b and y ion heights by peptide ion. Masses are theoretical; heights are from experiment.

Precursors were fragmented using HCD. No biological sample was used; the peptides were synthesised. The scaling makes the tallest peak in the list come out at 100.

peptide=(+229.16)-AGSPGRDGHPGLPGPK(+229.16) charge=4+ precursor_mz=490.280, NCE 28
{237.168, 14%} (y2^2)
{265.679, 2%} (y3^2)
{314.205, 100%} (y4^2)
{355.519, 2%} (b9^3)
{370.747, 4%} (y5^2)
{376.276, 3%} (y1)
{387.870, 2%} (b10^3)
{406.877, 50%} (b11^3)
{435.735, 1%} (b7^2)
{444.572, 47%} (b12^3)
{447.784, 13%} (y7^2)
{473.328, 20%} (y2)
{476.923, 2%} (b13^3)
{495.930, 10%} (b14^3)
{530.350, 19%} (y3)
{532.775, 57%} (b9^2)
{609.812, 16%} (b11^2)
{627.403, 37%} (y4)
{666.354, 62%} (b12^2)
{743.392, 2%} (b14^2)

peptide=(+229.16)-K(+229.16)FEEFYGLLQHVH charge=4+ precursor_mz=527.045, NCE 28
{156.077, 15%} (y1)
{196.606, 2%} (y3^2)
{255.145, 6%} (y2)
{260.635, 2%} (y4^2)
{317.177, 15%} (y5^2)
{367.752, 1%} (b2^2)
{373.719, 6%} (y6^2)
{392.204, 13%} (y3)
{402.230, 6%} (y7^2)
{432.273, 5%} (b3^2)
{483.761, 2%} (y8^2)
{496.794, 34%} (b4^2)
{520.263, 19%} (y4)
{570.329, 70%} (b5^2)
{617.678, 4%} (b11^3)
{633.347, 23%} (y5)
{650.701, 4%} (b12^3)
{651.860, 13%} (b6^2)
{680.371, 100%} (b7^2)
{736.913, 44%} (b8^2)
{746.431, 5%} (y6)
{793.455, 5%} (b9^2)
{803.452, 9%} (y7)
{857.484, 2%} (b10^2)

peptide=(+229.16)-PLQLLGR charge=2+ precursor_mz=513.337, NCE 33
{175.119, 77%} (y1)
{232.140, 13%} (y2)
{345.224, 14%} (y3)
{440.307, 28%} (b2)
{458.309, 13%} (y4)
{568.366, 85%} (b3)
{586.367, 22%} (y5)
{681.450, 100%} (b4)
{699.451, 19%} (y6)
{794.534, 50%} (b5)
{851.555, 44%} (b6)

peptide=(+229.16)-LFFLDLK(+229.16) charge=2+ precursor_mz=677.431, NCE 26
{343.254, 51%} (b1)
{376.276, 23%} (y1)
{489.360, 92%} (y2)
{490.323, 18%} (b2)
{604.387, 24%} (y3)
{637.391, 18%} (b3)
{717.471, 21%} (y4)
{750.475, 18%} (b4)
{864.539, 31%} (y5)
{865.502, 100%} (b5)
{978.586, 13%} (b6)
{1011.608, 52%} (y6)

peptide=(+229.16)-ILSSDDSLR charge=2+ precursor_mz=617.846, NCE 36
{175.119, 55%} (y1)
{288.203, 7%} (y2)
{343.254, 45%} (b1)
{375.235, 100%} (y3)
{456.338, 27%} (b2)
{490.262, 57%} (y4)
{543.370, 12%} (b3)
{605.289, 3%} (y5)
{630.402, 8%} (b4)
{692.321, 6%} (y6)
{745.429, 40%} (b5)
{779.353, 22%} (y7)
{860.456, 79%} (b6)
{892.437, 51%} (y8)
{947.488, 39%} (b7)
{1060.572, 14%} (b8)